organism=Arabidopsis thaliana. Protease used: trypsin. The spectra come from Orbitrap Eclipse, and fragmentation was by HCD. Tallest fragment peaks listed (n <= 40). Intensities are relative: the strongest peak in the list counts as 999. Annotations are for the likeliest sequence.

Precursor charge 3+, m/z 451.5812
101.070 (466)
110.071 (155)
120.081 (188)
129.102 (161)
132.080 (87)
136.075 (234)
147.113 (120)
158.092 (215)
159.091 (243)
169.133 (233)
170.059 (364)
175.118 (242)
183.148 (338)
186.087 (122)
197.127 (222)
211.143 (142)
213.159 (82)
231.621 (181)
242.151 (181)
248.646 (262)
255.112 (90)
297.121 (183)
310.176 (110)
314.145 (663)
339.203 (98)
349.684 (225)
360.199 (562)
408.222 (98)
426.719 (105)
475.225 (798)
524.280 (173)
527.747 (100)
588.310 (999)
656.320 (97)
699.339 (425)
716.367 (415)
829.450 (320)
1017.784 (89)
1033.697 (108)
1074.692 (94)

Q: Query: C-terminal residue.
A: R (arginine).

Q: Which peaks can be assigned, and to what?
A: 175.118 [y1], 360.199 [y3], 475.225 [y4], 588.310 [y5], 716.367 [y6], 829.450 [y7], 186.087 [b2], 314.145 [b3], 524.280 [b5], 699.339 [y6-NH3], 349.684 [y6-H2O^2], 297.121 [b3-NH3], 158.092 [a2], 183.148 [PI-CO internal], 211.143 [PI internal], 242.151 [LQ internal], 339.203 [QPI internal], 101.070 [immonium Q]

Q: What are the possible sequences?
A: NAQPILQIDNAR (confident, 99%)

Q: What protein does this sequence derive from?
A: Keratin, type I cytoskeletal 16 (KRT16, P08779, Homo sapiens), residues 185 to 196.

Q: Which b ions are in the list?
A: b2, b3 and b5.